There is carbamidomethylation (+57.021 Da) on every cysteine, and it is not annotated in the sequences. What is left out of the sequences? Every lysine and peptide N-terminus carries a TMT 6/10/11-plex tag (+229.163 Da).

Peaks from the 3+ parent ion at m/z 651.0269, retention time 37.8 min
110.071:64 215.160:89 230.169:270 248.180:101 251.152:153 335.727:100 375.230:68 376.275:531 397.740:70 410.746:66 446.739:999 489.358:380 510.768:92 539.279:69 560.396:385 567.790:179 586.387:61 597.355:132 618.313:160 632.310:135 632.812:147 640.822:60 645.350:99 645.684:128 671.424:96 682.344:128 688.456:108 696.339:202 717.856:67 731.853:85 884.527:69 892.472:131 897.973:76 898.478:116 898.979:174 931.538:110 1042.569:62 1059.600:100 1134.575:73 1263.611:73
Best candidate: RDIYDQGGEQAIK
Assignment confidence: 99%
Could also be: none in contention
Modified residues: only the fixed ones; Elemental formula: C79[13C]8H141N21[15N]2O27; Backbone bonds with an ion: 9 of 12; Source protein: DnaJ heat shock protein family (Hsp40) member A4 (DNAJA4, A0ABI7Z2N4); Protein's organism: Felis catus; Measured neutral mass: 1950.059 Da
Matched peaks:
whole tag	230.169
b2++	251.152
y1	376.275
b5++	446.739
y2	489.358
b6++	510.768
b7++	539.279
y3	560.396
b8++	567.790
a3	586.387
b3-NH3	597.355
b9++	632.310
b9++ 13C	632.812
precursor-NH3+++	645.350
precursor-NH3+++ 13C	645.684
y4-NH3	671.424
y4	688.456
b10++	696.339
b11++	731.853
b5	892.472
y7	931.538
y8-NH3	1042.569
y8	1059.600
b8	1134.575
b9	1263.611

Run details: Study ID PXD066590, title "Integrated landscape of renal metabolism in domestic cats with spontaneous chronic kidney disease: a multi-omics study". The sample is from Felis catus. Conditions of this sample: material: kidney cortex. Digestion of the proteins employed trypsin. The spectra were recorded on Orbitrap Fusion Lumos.